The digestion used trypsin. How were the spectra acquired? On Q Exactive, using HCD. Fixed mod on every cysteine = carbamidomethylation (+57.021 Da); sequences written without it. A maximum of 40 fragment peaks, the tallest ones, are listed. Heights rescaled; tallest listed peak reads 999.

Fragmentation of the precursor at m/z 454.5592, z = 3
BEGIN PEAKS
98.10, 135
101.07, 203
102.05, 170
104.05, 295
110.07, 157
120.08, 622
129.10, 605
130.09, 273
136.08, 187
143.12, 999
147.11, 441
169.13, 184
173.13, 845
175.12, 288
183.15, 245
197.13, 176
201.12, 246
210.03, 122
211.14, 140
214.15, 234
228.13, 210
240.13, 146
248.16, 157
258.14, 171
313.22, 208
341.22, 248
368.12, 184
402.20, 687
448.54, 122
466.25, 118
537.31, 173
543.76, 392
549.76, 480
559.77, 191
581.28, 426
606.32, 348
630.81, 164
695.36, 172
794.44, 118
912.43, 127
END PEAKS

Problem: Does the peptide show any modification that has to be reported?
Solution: Yes. Mods: deamidation on N4.

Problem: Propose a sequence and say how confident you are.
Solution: TVDN(+0.98)HVSNVFTK
Reliability: 98%

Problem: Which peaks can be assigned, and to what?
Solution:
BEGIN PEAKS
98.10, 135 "unassigned"
101.07, 203 "unassigned"
102.05, 170 "unassigned"
104.05, 295 "unassigned"
110.07, 157 "imm H"
120.08, 622 "imm F"
129.10, 605 "y1-H2O"
130.09, 273 "y1-NH3"
136.08, 187 "unassigned"
143.12, 999 "unassigned"
147.11, 441 "y1"
169.13, 184 "unassigned"
173.13, 845 "a2"
175.12, 288 "unassigned"
183.15, 245 "unassigned"
197.13, 176 "unassigned"
201.12, 246 "b2"
210.03, 122 "unassigned"
211.14, 140 "unassigned"
214.15, 234 "unassigned"
228.13, 210 "unassigned"
240.13, 146 "unassigned"
248.16, 157 "y2"
258.14, 171 "unassigned"
313.22, 208 "unassigned"
341.22, 248 "unassigned"
368.12, 184 "internal DN(+0.98)H"
402.20, 687 "unassigned"
448.54, 122 "unassigned"
466.25, 118 "y8^2"
537.31, 173 "unassigned"
543.76, 392 "unassigned"
549.76, 480 "unassigned"
559.77, 191 "unassigned"
581.28, 426 "y10^2"
606.32, 348 "unassigned"
630.81, 164 "y11^2"
695.36, 172 "y6"
794.44, 118 "y7"
912.43, 127 "unassigned"
END PEAKS

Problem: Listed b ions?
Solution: b2.

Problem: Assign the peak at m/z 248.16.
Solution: The ion observed at m/z 248.16 is y2. It represents the last 2 residues (TK), charge 1+.